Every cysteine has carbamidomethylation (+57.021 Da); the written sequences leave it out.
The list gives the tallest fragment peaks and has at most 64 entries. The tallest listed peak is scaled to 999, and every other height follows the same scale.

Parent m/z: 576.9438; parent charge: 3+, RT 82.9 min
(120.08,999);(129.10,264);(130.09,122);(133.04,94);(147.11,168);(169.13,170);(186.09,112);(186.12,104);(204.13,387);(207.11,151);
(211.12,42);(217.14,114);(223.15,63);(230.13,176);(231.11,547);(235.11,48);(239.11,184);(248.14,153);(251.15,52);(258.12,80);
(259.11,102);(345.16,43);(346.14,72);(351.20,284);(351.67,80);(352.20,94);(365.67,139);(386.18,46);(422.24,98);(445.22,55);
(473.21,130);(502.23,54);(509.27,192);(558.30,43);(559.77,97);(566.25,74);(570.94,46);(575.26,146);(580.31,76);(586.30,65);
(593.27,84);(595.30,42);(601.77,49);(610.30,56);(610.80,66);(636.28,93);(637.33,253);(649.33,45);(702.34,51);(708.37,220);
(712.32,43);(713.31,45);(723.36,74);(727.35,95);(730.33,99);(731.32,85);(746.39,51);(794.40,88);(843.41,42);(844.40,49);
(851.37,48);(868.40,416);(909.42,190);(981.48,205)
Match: QFSFTHICAGASAFGK (almost certain)
Error: +0.3 ppm
Cleavages seen: 13 of 15
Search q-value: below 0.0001
Protein: Electron transfer flavoprotein subunit alpha (etfa, A0A8C4FC33)
Taxon: Dicentrarchus labrax
Measured neutral mass: 1727.810 Da
Order not shown by the fragments: Q1-F2, S3-F4
Fragment ions: 120.08: immonium F | 129.10: y1-H2O | 130.09: y1-NH3 | 133.04: immonium C(cam) | 147.11: y1 | 186.12: y2-H2O | 204.13: y2 | 207.11: internal FS-CO | 211.12: internal TH-CO | 223.15: internal HI-CO | 235.11: internal FS | 239.11: internal TH | 248.14: a2 | 251.15: internal HI | 258.12: b2-H2O | 259.11: b2-NH3 | 345.16: b3-H2O | 346.14: b3-NH3 | 351.20: y3 | 365.67: b6-H2O^2 | 386.18: internal FTH | 422.24: y4 | 473.21: internal SFTH | 502.23: b8-H2O^2 | 509.27: y5 | 559.77: y11^2 | 566.25: b10-H2O^2 | 570.94: prec-H2O^3 | 575.26: b10^2 | 580.31: y6 | 593.27: b5-H2O | 601.77: b11-H2O^2 | 610.30: y12^2 | 610.80: y12^2+i | 637.33: y7 | 708.37: y8 | 727.35: y14^2 | 730.33: b6-H2O | 731.32: b6-NH3 | 843.41: b7-H2O | 844.40: b7-NH3 | 851.37: y9-NH3 | 868.40: y9 | 981.48: y10

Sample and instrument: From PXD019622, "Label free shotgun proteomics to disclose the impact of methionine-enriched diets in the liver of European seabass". The sample was prepared from Dicentrarchus labrax. The sample: material: liver; time: 85 days of feeding. Proteolytic enzyme: trypsin. Acquired on Q Exactive.